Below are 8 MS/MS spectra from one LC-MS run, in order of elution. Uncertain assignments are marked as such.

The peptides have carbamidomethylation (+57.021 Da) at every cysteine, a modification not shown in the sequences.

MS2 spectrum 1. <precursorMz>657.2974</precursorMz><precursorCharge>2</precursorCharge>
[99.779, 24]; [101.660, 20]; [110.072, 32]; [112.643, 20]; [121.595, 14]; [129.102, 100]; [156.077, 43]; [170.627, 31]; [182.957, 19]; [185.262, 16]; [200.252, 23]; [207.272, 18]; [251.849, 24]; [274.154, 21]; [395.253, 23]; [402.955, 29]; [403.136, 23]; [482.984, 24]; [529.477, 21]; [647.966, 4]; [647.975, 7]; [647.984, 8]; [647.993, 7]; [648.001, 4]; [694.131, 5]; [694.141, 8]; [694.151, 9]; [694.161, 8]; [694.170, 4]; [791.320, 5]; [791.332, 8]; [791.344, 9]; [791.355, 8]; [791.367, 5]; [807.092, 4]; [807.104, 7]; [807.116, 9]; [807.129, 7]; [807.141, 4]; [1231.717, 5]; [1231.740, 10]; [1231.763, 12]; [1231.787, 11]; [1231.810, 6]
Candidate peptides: {"KYTVADHNNDH": 0.60, "none of these": 0.40}
Assigned peaks: 156.077 -> y1 | 274.154 -> b2-H2O | 110.072 -> H immonium

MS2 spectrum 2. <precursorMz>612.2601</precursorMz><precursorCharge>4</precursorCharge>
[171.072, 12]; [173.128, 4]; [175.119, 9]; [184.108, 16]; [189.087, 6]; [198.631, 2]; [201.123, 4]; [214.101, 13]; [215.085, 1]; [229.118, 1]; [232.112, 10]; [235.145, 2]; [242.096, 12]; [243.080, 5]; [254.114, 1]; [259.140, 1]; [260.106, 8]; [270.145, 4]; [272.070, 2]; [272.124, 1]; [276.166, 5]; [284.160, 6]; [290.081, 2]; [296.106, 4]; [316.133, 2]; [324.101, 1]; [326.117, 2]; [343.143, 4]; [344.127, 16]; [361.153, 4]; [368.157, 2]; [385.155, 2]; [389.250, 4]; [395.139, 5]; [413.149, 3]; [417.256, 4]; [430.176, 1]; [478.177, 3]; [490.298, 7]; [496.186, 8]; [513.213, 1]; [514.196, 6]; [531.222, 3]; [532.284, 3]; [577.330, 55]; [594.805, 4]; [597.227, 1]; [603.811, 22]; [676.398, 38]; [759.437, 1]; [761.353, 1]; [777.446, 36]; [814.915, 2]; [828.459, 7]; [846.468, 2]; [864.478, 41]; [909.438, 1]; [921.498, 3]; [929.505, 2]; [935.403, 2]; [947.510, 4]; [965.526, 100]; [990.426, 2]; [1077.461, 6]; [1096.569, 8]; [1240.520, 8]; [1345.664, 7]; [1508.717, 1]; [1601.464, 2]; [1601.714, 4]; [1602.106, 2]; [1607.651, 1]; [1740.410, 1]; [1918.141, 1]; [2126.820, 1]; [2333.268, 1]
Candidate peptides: {"STVECYVTEHYSNDNDDNKR": 0.90}
PTMs: only the fixed ones | Formula: C99H148N30O41S | Precursor mass error: -1.1 ppm | Matched intensity: 8% | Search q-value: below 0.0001
Assigned peaks: 175.119 -> y1 | 417.256 -> y3 | 532.284 -> y4 | 761.353 -> y6 | 990.426 -> y8 | 1077.461 -> y9 | 1240.520 -> y10 | 935.403 -> y15^2 | 189.087 -> b2 | 430.176 -> y7-NH3^2 | 270.145 -> b3-H2O
Likely interfering peptide: QMTSTVSTLTR (2+, m/z 612.82): 260.106 -> b2 | 276.166 -> y2 | 361.153 -> b3 | 389.250 -> y3 | 490.298 -> y4 | 577.330 -> y5 | 676.398 -> y6 | 777.446 -> y7 | 864.478 -> y8 | 965.526 -> y9 | 1096.569 -> y10

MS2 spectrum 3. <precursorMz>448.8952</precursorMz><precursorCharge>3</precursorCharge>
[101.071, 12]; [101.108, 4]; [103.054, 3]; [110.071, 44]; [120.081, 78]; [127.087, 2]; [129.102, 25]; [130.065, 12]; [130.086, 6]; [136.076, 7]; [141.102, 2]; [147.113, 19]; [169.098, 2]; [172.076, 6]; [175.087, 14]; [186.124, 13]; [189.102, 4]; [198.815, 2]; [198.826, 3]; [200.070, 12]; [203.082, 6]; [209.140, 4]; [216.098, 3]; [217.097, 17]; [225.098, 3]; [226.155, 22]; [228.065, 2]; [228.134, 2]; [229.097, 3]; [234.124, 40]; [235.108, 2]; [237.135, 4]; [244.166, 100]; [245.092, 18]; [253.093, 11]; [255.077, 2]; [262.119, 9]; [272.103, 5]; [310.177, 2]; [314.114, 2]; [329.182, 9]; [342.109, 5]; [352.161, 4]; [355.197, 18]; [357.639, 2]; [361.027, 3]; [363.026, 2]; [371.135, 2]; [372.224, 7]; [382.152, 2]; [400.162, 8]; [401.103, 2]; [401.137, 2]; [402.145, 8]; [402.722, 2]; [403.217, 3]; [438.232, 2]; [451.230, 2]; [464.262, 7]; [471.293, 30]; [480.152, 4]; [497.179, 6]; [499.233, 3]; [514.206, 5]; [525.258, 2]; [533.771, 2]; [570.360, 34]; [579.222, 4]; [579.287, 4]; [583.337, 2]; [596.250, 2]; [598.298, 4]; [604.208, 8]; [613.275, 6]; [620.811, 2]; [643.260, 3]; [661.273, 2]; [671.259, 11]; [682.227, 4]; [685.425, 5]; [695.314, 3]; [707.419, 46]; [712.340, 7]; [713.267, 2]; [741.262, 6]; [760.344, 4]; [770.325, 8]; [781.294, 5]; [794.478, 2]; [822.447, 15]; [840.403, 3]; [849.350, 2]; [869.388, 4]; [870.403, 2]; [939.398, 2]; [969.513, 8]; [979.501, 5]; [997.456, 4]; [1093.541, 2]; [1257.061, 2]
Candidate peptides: {"NFNFDHVVQPK": 0.99}
PTMs: none | Formula: C62H89N17O17 | Precursor mass error: +1.1 ppm | Matched intensity: 66% | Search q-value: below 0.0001
Assigned peaks: 147.113 -> y1 | 244.166 -> y2 | 372.224 -> y3 | 471.293 -> y4 | 570.360 -> y5 | 707.419 -> y6 | 822.447 -> y7 | 969.513 -> y8 | 262.119 -> b2 | 129.102 -> y1-H2O | 130.086 -> y1-NH3 | 226.155 -> y2-H2O | 355.197 -> y3-NH3 | 402.722 -> y7-H2O^2 | 403.217 -> y7-NH3^2 | 533.771 -> y9-NH3^2 | 245.092 -> b2-NH3 | 234.124 -> a2 | 209.140 -> int. HV-CO | 225.098 -> int. DH-CO | 228.134 -> int. VQ | 237.135 -> int. HV | 253.093 -> int. DH | 352.161 -> int. DHV | 400.162 -> int. FDH | 451.230 -> int. DHVV | 464.262 -> int. HVVQ | 499.233 -> int. FDHV | 514.206 -> int. NFDH | 101.071 -> Q immonium | 101.108 -> K immonium | 110.071 -> H immonium | 120.081 -> F immonium

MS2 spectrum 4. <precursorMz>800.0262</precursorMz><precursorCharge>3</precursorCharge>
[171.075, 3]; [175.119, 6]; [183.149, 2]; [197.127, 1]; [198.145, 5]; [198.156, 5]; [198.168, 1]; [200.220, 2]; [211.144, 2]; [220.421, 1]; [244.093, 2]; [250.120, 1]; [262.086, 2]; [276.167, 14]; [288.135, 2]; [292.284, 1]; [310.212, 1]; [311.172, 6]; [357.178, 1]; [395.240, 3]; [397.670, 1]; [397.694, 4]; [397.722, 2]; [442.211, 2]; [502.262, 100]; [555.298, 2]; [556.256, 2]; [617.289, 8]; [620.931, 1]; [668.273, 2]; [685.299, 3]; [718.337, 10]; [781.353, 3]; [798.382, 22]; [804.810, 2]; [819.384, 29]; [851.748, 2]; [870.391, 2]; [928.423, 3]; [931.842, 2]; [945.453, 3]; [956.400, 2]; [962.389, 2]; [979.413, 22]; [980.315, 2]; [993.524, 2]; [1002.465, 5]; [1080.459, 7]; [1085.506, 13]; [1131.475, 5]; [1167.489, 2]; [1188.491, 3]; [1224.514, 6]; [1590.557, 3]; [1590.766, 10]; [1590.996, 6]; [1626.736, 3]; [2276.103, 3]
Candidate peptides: {"IPVNMNEFGTAGSTCTTDPETR": 0.99}
PTMs: only the fixed ones | Formula: C98H156N28O38S2 | Precursor mass error: -0.4 ppm | Matched intensity: 77% | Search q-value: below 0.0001
Assigned peaks: 175.119 -> y1 | 276.167 -> y2 | 502.262 -> y4 | 617.289 -> y5 | 718.337 -> y6 | 819.384 -> y7 | 979.413 -> y8 | 1080.459 -> y9 | 1167.489 -> y10 | 1224.514 -> y11 | 211.144 -> b2 | 310.212 -> b3 | 555.298 -> b5 | 798.382 -> b7 | 945.453 -> b8 | 1002.465 -> b9 | 962.389 -> y8-NH3 | 781.353 -> b7-NH3 | 928.423 -> b8-NH3 | 1085.506 -> b10-H2O | 183.149 -> a2 | 197.127 -> int. PV | 244.093 -> int. NE | 262.086 -> int. TC | 311.172 -> int. PVN | 442.211 -> int. PVNM | 556.256 -> int. PVNMN | 685.299 -> int. PVNMNE

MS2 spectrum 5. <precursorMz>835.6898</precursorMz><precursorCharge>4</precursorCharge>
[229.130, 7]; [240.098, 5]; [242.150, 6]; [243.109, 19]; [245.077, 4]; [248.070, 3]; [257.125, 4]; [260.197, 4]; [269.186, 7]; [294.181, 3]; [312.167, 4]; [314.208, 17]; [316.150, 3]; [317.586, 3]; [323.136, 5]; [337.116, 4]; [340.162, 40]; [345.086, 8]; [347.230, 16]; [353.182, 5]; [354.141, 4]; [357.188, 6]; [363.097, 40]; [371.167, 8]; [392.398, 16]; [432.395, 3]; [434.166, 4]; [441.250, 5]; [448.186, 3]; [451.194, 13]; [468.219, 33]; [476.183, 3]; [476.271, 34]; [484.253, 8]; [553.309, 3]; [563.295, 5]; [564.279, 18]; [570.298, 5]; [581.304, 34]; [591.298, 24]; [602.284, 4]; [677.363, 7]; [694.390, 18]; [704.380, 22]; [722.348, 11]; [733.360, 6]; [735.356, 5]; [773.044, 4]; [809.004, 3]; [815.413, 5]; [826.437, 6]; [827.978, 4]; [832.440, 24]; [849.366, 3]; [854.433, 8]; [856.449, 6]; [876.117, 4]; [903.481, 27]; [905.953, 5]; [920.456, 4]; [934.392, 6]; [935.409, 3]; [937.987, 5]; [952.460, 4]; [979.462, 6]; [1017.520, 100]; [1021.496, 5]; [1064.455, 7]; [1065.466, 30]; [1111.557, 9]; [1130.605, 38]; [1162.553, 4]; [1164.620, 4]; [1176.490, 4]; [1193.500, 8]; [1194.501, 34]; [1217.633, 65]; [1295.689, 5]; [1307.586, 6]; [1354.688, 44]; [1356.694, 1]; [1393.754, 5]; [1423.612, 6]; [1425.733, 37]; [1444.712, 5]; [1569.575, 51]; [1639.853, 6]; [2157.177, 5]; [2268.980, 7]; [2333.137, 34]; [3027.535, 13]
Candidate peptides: {"SILPNQQLINQDQHATIAHSINAQIDESIK": 0.99}
PTMs: none | Formula: C143H235N43O49 | Precursor mass error: +2.5 ppm | Matched intensity: 58% | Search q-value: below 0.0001
Assigned peaks: 260.197 -> y2 | 347.230 -> y3 | 476.271 -> y4 | 591.298 -> y5 | 704.380 -> y6 | 832.440 -> y7 | 903.481 -> y8 | 1017.520 -> y9 | 1130.605 -> y10 | 1217.633 -> y11 | 1354.688 -> y12 | 1425.733 -> y13 | 1639.853 -> y15 | 2333.137 -> y21 | 314.208 -> b3 | 815.413 -> b14^2 | 229.130 -> int. QQ-CO | 242.150 -> int. QL | 243.109 -> int. NQ | 245.077 -> int. DE | 257.125 -> int. QQ | 340.162 -> int. PNQ | 371.167 -> int. NQQ | 468.219 -> int. PNQQ | 484.253 -> int. NQQL | 581.304 -> int. PNQQL | 694.390 -> int. PNQQLI

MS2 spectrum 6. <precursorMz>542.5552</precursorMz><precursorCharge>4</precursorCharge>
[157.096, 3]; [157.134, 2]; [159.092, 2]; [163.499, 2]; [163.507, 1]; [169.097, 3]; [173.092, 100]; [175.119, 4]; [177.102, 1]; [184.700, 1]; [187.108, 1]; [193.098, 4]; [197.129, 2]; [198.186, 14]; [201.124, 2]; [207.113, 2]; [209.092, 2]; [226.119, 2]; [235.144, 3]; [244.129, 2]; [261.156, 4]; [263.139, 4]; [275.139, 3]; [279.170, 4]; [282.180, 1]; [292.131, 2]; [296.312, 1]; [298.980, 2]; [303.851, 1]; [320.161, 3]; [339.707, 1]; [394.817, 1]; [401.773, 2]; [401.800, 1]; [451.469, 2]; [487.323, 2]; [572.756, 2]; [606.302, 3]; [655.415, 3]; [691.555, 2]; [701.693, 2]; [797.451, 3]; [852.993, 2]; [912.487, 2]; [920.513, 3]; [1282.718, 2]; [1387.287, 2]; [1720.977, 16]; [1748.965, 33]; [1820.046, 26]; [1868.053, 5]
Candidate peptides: {"VGYQLHGRPLRPAFVGVFGP": 0.60, "none of these": 0.40}
Assigned peaks: 173.092 -> y2 | 157.096 -> b2 | 320.161 -> b3 | 1748.965 -> b16 | 1720.977 -> a16 | 169.097 -> int. PA | 292.131 -> int. YQ

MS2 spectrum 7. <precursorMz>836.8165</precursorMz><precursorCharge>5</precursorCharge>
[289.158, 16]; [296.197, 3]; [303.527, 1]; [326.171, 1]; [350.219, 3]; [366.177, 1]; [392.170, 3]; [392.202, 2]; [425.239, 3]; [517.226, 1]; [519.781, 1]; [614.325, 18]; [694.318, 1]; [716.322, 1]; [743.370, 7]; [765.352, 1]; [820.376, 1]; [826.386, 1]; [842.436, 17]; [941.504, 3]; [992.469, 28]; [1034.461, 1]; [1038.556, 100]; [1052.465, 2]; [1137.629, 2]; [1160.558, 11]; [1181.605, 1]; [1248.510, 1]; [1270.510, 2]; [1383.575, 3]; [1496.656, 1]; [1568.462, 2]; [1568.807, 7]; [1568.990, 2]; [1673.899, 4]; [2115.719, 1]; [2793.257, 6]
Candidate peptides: {"YLTDVERDPAHLLYNTHYM(+15.99)LTDDLHVPVVEPIDNR": 0.90}
PTMs: oxidation on M19 | Formula: C186H283N49O59S | Precursor mass error: +2.1 ppm | Matched intensity: 78% | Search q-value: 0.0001
Assigned peaks: 614.325 -> y5 | 743.370 -> y6 | 842.436 -> y7 | 941.504 -> y8 | 1038.556 -> y9 | 519.781 -> y9^2 | 1137.629 -> y10 | 992.469 -> b8 | 1160.558 -> b10 | 2793.257 -> b23 | 296.197 -> int. VPV | 326.171 -> int. VEP | 350.219 -> int. LHV | 366.177 -> int. DLH | 425.239 -> int. PVVE

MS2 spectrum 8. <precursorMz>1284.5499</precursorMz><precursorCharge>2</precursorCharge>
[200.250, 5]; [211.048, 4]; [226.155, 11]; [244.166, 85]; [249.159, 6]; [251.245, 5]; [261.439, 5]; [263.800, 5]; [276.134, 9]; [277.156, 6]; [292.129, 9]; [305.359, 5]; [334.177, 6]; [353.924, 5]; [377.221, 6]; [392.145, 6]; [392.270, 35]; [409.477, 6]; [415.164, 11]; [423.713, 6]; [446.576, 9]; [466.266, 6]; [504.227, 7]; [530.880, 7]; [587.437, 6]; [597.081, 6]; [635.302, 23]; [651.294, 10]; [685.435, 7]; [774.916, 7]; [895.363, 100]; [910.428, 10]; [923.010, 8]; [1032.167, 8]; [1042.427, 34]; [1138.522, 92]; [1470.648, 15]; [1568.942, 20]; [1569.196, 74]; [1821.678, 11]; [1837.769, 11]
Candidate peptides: {"IYGAEEEDM(+15.99)TQFPMFQFEDPK": 0.90}
PTMs: oxidation on M9 | Formula: C115H162N24O39S2 | Precursor mass error: -0.8 ppm | Matched intensity: 38% | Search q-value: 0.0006
Assigned peaks: 244.166 -> y2 | 635.302 -> y5 | 910.428 -> y7 | 1138.522 -> y9 | 277.156 -> b2 | 334.177 -> b3 | 226.155 -> y2-H2O | 249.159 -> a2 | 292.129 -> int. YGA | 392.145 -> int. FED | 504.227 -> int. QFPM | 651.294 -> int. PMFQF

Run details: The origin of the sample is Schistosoma mansoni. Sample details: material: esophageal fragment; time: adult, 45 days after mouse infection. Digestion of the proteins employed trypsin.